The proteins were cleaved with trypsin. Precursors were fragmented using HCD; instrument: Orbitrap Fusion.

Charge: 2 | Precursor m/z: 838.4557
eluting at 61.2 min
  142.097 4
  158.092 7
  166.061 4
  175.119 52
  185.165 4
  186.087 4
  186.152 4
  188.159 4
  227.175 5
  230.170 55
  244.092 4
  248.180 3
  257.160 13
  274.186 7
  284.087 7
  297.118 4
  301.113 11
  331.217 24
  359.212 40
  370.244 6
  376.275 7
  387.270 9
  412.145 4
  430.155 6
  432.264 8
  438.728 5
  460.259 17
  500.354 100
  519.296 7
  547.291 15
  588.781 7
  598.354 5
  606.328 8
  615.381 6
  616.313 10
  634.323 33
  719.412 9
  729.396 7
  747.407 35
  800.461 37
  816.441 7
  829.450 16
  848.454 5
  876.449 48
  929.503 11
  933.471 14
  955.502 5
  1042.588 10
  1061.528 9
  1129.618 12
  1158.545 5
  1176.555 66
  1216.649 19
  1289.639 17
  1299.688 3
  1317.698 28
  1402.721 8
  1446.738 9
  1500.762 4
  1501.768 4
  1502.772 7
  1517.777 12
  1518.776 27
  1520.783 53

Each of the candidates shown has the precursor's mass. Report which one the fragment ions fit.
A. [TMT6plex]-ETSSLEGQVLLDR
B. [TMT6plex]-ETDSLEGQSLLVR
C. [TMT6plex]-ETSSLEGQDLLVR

Answer: C ([TMT6plex]-ETSSLEGQDLLVR). Matching the b and y ions to the spectrum gives 17 for A, 12 for B and 22 for C.

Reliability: very strong
Peak labels: 158.092 [y1-NH3+] | 175.119 [y1+] | 186.087 [int GQ] | 227.175 [int LL] | 230.170 [tag ion] | 244.092 [int QD] | 257.160 [y2-NH3+] | 274.186 [y2+] | 301.113 [int GQD] | 331.217 [a1+] | 359.212 [b1+] | 370.244 [y3-NH3+] | 387.270 [y3+] | 430.155 [int EGQD] | 432.264 [a2+] | 460.259 [b2+] | 500.354 [y4+] | 519.296 [a3+] | 547.291 [b3+] | 598.354 [y5-NH3+] | 606.328 [a4+] | 615.381 [y5+] | 616.313 [b4-H2O+] | 634.323 [b4+] | 719.412 [a5+] | 729.396 [b5-H2O+] | 747.407 [b5+] | 800.461 [y7+] | 829.450 [p-H2O++] | 848.454 [a6+] | 876.449 [b6+] | 929.503 [y8+] | 933.471 [b7+] | 1042.588 [y9+] | 1061.528 [b8+] | 1129.618 [y10+] | 1158.545 [b9-H2O+] | 1176.555 [b9+] | 1216.649 [y11+] | 1289.639 [b10+] | 1299.688 [y12-H2O+] | 1317.698 [y12+] | 1402.721 [b11+]